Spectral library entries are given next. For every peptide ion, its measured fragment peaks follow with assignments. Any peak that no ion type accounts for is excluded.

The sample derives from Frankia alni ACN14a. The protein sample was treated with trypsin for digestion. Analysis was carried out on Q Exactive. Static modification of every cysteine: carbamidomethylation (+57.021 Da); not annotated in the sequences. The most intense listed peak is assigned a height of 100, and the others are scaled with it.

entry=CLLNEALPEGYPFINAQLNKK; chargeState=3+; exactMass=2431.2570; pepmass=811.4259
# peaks
199.108(10) [int. PE-CO]
217.134(11) [int. PF-CO]
227.103(22) [int. PE]
228.134(8) [int. LN]
244.093(22) [int. NE]
245.129(11) [int. PF]
246.127(100) [a2]
274.122(48) [b2]
275.208(4) [y2]
284.124(32) [int. PEG]
297.120(4) [int. NEA-H2O]
315.130(34) [int. NEA]
357.177(7) [int. LNE]
358.215(4) [int. PFI]
387.206(25) [b3]
389.252(8) [y3]
428.214(17) [int. LNEA]
447.188(21) [int. PEGY]
501.250(5) [b4]
502.335(8) [y4]
586.843(28) [y10++]
613.260(9) [b5-NH3]
630.390(5) [y5]
671.351(4) [int. PFINAQ]
684.300(9) [b6-NH3]
696.884(5) [y12++]
697.384(5) [y12++ M+1]
701.427(7) [y6]
797.383(9) [b7-NH3]
801.423(6) [y14-NH3++]
814.413(9) [b7]
815.476(25) [y7]
866.478(8) [y15++]
928.558(18) [y8]
1075.627(11) [y9]
1155.658(9) [y10-NH3]
1172.680(94) [y10]
1335.751(5) [y11]
1392.769(12) [y12]
1521.819(5) [y13]
1601.843(4) [y14-NH3]
1618.861(37) [y14]
//
Probability correct: 0.99

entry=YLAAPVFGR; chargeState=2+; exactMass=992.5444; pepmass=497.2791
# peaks
70.066(32) [imm. P]
72.082(27) [imm. V]
86.097(85) [imm. L/I]
112.087(4) [imm. R-NH3]
120.081(13) [imm. F]
136.076(100) [imm. Y]
141.102(4) [int. AP-CO]
158.092(6) [y1-NH3]
169.097(5) [int. AP]
169.133(4) [int. PV-CO]
175.119(25) [y1]
185.129(7) [int. LA]
197.129(5) [int. PV]
240.135(3) [int. AAP]
249.160(89) [a2]
256.166(3) [int. LAA]
277.155(45) [b2]
288.169(13) [y5++]
323.688(3) [y6++]
348.192(26) [b3]
362.180(6) [y3-NH3]
379.211(4) [y3]
478.275(3) [y4]
575.330(59) [y5]
646.368(21) [y6]
717.405(87) [y7]
830.491(7) [y8]
//
Probability correct: 0.99

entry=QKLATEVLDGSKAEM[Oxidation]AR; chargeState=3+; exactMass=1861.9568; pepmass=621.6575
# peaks
158.092(13) [y1-NH3]
175.119(92) [y1]
212.138(12) [b4-H2O++]
239.150(87) [b2-H2O]
240.133(98) [b2-NH3]
329.192(26) [y3-CH4SO]
353.218(30) [b3-NH3]
370.245(12) [b3]
424.254(24) [b4-NH3]
433.213(50) [y8++]
522.233(24) [y4]
529.269(43) [y5-CH4SO]
547.265(28) [y10++]
593.271(63) [y5]
596.804(23) [y11++]
597.309(25) [y11++ M+1]
615.656(100) [precursor-H2O+++]
661.324(27) [y12++]
679.848(15) [y13-CH4SO++]
711.846(52) [y13++]
715.368(41) [y14-CH4SO++]
721.368(24) [y6]
747.367(72) [y14++]
752.429(12) [b7-H2O]
771.909(36) [y15-CH4SO++]
801.418(35) [y8-CH4SO]
803.910(87) [y15++]
916.452(33) [y9-CH4SO]
980.446(61) [y9]
1029.525(30) [y10-CH4SO]
1093.524(38) [y10]
//
Probability correct: 0.99

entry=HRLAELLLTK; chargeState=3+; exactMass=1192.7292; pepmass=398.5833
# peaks
84.045(7) [imm. E-H2O]
84.081(33) [imm. K-NH3]
86.097(100) [imm. L/I]
102.055(8) [imm. E]
110.072(21) [imm. H]
112.087(6) [imm. R-NH3]
116.071(2) [y2-NH3++]
129.102(45) [y1-H2O]
130.086(31) [y1-NH3]
147.113(29) [y1]
157.133(6) [int. LA-CO]
185.129(3) [int. LA]
187.144(13) [int. LT-CO]
197.128(7) [int. LT-H2O]
199.181(4) [int. LL-CO]
215.139(9) [int. LT]
227.176(6) [int. LL]
230.150(6) [y2-H2O]
239.648(6) [b4++]
248.160(24) [y2]
294.168(2) [b2]
304.170(20) [b5++]
360.711(32) [b6++]
392.579(5) [precursor-H2O+++]
417.254(23) [b7++]
442.278(2) [y8-NH3++]
473.795(2) [b8++]
474.326(7) [y4]
607.332(21) [b5]
692.417(3) [a6]
720.416(29) [b6]
805.503(7) [a7]
833.500(27) [b7]
//
Probability correct: 0.99

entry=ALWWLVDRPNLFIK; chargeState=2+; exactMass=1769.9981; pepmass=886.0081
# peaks
129.102(13) [y1-H2O]
130.087(11) [y1-NH3]
147.113(21) [y1]
157.134(13) [a2]
159.092(100) [imm. W]
185.129(11) [b2]
212.103(5) [int. PN]
260.197(15) [y2]
300.171(5) [int. LW]
325.187(5) [int. PNL]
371.208(29) [b3]
373.166(10) [int. WW]
407.266(8) [y3]
486.250(5) [int. LWW]
529.291(6) [a4]
557.287(12) [b4]
670.373(7) [b5]
700.907(9) [y11++]
731.449(5) [y6]
793.947(14) [y12++]
1002.576(14) [y8]
1040.573(8) [b8]
1101.643(28) [y9]
1214.728(30) [y10]
1400.809(26) [y11]
1483.823(8) [a12]
1511.825(16) [b12]
1586.882(5) [y12]
1596.905(7) [a13]
1624.904(6) [b13]
//
Probability correct: 0.99